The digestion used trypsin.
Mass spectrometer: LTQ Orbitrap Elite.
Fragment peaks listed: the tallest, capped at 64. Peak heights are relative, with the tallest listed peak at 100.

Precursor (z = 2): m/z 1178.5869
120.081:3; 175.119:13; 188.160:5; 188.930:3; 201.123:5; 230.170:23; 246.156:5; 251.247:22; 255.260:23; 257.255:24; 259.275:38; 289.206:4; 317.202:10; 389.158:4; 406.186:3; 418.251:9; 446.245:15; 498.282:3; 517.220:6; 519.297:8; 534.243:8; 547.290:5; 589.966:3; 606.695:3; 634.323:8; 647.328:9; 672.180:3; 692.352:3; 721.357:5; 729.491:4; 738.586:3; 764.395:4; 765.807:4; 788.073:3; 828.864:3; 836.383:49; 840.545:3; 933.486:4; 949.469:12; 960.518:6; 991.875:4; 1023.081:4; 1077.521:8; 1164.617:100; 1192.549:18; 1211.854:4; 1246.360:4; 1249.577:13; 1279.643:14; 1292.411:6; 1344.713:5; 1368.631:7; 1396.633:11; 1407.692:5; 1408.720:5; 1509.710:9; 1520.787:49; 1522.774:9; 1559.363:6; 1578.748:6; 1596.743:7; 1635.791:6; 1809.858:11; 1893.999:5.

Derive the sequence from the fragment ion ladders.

Neutral mass 2355.159 Da (precursor m/z 1178.5869, 2+).

y series read C-terminus first; origin at water plus a proton (19.018):
y1 175.119: +156.101 = R
y2 246.156: +71.037 = A
y3 406.186: +160.030 = C(+57.02)
y4 534.243: +128.057 = Q
y5 647.328: +113.085 = L/I
y ion 960.518: +313.190 = an unassigned stretch
y ion 1164.617: +204.099 = a gap that fits F + G (order open)
y ion 1279.643: +115.026 = D
y ion 1407.692: +128.049 = Q
y ion 1520.787: +113.095 = L/I
y ion 1809.858: +289.071 = a gap that fits C(+57.02) + E (order open)
From the end of the y ladder to the whole peptide (MH+): 546.31 = an unassigned stretch

We read the b series from the N-terminus, starting from a proton (1.007):
b1 317.202: +316.195 = S with the terminal +229.16
b2 446.245: +129.043 = E
b3 547.290: +101.045 = T
b4 634.323: +87.033 = S
b5 721.357: +87.034 = S
b6 836.383: +115.026 = D
b7 949.469: +113.086 = L/I
b8 1077.521: +128.052 = Q
b9 1192.549: +115.028 = D
b10 1249.577: +57.028 = G
b11 1396.633: +147.056 = F
b12 1509.710: +113.077 = L/I
b13 1596.743: +87.033 = S

b 1596.743 plus y 647.328 differs from the neutral mass plus two protons by 113.10 = L/I

The matched sequence, (+229.16)-SETSSDLQDGFLSIIQC(+57.02)AR, has a theoretical mass of 2355.158 Da. The masses do not tell L from I, so that choice is not read from the ladders.

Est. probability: 99%
Fragment ions: immonium F = 120.081 | y1 = 175.119 | int. LS = 201.123 | tag ion = 230.170 | y2 = 246.156 | a1 = 289.206 | b1 = 317.202 | y3-NH3 = 389.158 | y3 = 406.186 | a2 = 418.251 | b2 = 446.245 | y4-NH3 = 517.220 | a3 = 519.297 | y4 = 534.243 | b3 = 547.290 | b4 = 634.323 | y5 = 647.328 | b5 = 721.357 | b6 = 836.383 | b7 = 949.469 | y8 = 960.518 | b8 = 1077.521 | y10 = 1164.617 | b9 = 1192.549 | b10 = 1249.577 | y11 = 1279.643 | b11 = 1396.633 | y12 = 1407.692 | b12 = 1509.710 | y13 = 1520.787 | b13-H2O = 1578.748 | b13 = 1596.743 | y16 = 1809.858